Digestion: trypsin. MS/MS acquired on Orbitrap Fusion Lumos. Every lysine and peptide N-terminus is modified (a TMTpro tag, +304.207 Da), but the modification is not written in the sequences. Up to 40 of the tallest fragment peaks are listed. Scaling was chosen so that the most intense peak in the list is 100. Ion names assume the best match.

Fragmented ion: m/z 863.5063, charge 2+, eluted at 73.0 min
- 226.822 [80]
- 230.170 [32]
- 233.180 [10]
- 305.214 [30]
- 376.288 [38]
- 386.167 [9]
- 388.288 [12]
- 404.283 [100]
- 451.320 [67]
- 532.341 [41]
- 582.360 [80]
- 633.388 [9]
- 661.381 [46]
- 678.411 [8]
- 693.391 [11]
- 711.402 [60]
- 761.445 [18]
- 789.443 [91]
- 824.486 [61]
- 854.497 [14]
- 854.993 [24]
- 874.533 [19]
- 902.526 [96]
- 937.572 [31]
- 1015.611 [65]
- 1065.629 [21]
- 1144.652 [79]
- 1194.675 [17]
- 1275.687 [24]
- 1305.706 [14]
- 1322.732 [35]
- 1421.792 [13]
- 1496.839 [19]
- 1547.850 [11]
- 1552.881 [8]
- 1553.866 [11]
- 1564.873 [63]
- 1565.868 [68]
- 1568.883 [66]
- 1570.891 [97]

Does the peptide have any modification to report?
No, none.

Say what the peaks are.
y1+ +K 451.320
y2+ +M 582.360
y3+ +E 711.402
y4+ +L 824.486
y5+ +L 937.572
y6+ +Q 1065.629
y7+ +E 1194.675
y8+ +Q 1322.732
b1+ +V 404.283
b2+ +Q 532.341
b3+ +E 661.381
b4+ +Q 789.443
b5+ +L 902.526
b6+ +L 1015.611
b7+ +E 1144.652
b8+ +M 1275.687
y3-H2O+ 693.391
y8-NH3+ 1305.706
a1+ 376.288
a3+ 633.388
a4+ 761.445
a5+ 874.533
precursor-H2O++ 854.497
precursor-NH3++ 854.993
internal-QEQ 386.167
cleaved tag 305.214

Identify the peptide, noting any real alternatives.
VQEQLLEMK
Confidence in the match: 99%
Not ruled out: none in contention

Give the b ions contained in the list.
b1, b2, b3, b4, b5, b6, b7 and b8.

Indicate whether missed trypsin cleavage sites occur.
Missed sites: 0.

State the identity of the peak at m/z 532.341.
The ion at m/z 532.341 is b2+, corresponding to the first 2 residues (VQ), charge 1+.

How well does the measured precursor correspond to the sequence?
Theoretical m/z 863.5069; mass error -0.7 ppm.